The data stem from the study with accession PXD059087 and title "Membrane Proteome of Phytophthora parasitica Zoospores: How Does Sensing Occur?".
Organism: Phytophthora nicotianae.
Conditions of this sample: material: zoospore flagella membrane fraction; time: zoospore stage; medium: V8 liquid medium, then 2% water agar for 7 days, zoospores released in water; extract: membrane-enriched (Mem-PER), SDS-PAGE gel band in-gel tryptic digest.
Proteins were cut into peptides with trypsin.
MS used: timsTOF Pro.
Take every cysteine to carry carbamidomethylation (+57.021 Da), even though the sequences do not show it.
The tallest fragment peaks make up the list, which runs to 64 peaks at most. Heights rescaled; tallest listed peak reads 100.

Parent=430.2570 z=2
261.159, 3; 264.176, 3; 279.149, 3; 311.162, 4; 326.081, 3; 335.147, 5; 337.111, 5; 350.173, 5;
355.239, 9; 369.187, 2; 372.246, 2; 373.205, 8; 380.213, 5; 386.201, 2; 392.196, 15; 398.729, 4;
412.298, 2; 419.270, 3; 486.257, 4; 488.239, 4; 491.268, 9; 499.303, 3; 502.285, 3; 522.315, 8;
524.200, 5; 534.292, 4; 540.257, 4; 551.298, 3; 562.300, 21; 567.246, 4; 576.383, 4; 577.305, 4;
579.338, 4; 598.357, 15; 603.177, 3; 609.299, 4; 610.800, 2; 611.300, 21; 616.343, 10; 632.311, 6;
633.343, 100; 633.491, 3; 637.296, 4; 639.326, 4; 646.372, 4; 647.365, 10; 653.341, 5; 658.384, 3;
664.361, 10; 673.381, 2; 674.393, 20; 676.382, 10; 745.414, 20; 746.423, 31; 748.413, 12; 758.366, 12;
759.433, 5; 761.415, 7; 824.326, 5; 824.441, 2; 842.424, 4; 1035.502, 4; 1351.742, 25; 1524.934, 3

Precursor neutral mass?
858.499 Da, from (m/z − 1.00728) × 2.

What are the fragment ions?
261.159 [y2 +NK]; 392.196 [y3 +M]; 491.268 [y4 +V]; 562.300 [y5 +A]; 633.343 [y6 +A]; 746.423 [y7 +L]

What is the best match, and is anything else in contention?
LLAAVMNK (confidence 0.99)

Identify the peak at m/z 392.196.
You are looking at y3 at m/z 392.196, which corresponds to the last 3 residues (MNK), charge 1+.